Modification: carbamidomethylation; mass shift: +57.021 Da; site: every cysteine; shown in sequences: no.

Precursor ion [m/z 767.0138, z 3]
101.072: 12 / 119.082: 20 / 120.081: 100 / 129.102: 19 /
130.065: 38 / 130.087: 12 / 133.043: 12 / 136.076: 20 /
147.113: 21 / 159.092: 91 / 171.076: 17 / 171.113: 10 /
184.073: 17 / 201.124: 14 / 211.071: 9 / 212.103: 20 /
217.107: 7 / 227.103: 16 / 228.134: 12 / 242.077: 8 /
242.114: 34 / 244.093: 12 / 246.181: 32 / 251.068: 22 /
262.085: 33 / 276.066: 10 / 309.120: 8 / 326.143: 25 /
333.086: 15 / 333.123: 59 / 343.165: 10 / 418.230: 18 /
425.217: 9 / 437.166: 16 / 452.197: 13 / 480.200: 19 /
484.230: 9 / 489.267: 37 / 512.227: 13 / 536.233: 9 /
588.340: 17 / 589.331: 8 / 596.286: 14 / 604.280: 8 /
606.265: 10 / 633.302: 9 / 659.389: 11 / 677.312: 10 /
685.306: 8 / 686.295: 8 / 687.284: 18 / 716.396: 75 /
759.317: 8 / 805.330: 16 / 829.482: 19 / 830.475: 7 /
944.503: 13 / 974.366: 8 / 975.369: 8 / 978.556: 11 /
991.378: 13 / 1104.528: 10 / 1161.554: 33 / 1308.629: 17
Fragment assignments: y1 at 147.11; y2 at 246.18; y4 at 418.23; y5 at 489.27; y6 at 588.34; y8 at 716.40; y9 at 829.48; y10 at 944.50; y11 at 1104.53; y12 at 1161.55; y13 at 1308.63; b2 at 262.09; b3 at 333.12; b7 at 805.33; y1-H2O at 129.10; y1-NH3 at 130.09; internal-IG at 171.11; internal-PN at 212.10; internal-GAV at 228.13; internal-AGD at 244.09; internal-CD at 276.07; internal-GCD at 333.09; internal-PNNW at 512.23; Imm-F at 120.08; Imm-C(cam) at 133.04; Imm-W at 159.09
Match: TCAFPNNWFGCDIGAVAGDVK
Estimated confidence: almost certain, 99%
PTMs: only the fixed ones
Chemical formula: C101H147N27O31S2
Calculated monoisotopic mass: 2298.0198 Da
Precursor error: -0.1 ppm
Bonds covered: 14 of 20
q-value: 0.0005
Organism: Chlorella vulgaris

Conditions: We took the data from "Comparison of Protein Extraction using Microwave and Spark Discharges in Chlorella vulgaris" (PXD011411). Organism: Chlorella vulgaris. Conditions of this sample: material: whole cells; treatment: spark discharge; extract: pellet; time: directly processed. Digestion protease: trypsin. Spectra were recorded on Q Exactive using HCD fragmentation.